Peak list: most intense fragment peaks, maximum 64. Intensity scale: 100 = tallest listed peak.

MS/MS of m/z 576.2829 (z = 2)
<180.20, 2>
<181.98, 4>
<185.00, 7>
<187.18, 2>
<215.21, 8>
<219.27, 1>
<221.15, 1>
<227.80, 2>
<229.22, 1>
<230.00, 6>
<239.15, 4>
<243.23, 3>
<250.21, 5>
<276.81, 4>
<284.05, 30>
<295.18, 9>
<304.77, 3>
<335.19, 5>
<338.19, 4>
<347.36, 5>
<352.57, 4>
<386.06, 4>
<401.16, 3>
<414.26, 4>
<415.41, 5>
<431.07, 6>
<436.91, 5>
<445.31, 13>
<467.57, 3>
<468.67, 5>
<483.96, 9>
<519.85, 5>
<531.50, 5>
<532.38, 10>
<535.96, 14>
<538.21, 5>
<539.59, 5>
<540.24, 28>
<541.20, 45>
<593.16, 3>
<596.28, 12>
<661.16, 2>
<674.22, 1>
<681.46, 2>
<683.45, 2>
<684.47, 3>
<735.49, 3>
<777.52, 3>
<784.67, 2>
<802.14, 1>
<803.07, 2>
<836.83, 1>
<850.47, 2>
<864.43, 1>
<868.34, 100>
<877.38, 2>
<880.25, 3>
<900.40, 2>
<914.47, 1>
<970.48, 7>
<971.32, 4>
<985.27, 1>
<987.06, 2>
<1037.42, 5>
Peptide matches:
* ALVPSGASTGEY, very high
Calculated monoisotopic mass: 1150.5506 Da; Error: +0.5 ppm; Intensity explained: 37%; From protein: Enolase (eno, P37869); Position in protein: 35-46; Taxon: Bacillus subtilis; Observed mass: 1150.551 Da; Cleavage: one end was not made by the enzyme; Residues whose order the peaks leave open: A1-L2, P4-A7, S8-E11
Labelled peaks: 181.98 (y1), 185.00 (b2), 284.05 (b3), 538.21 (y5-H2O), 596.28 (b7), 868.34 (y9), 970.48 (b11), 971.32 (b11 iso1)

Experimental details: The sample comes from Bacillus subtilis subsp. subtilis str. 168. Sample details: strain: 168; material: cells; medium: LB; extract: anti-FLAG affinity pull-down, in-gel tryptic digest. The protease used was trypsin. The instrument in this experiment was Q Exactive Plus. Fragments were measured at unit resolution, so match them within 0.5 m/z.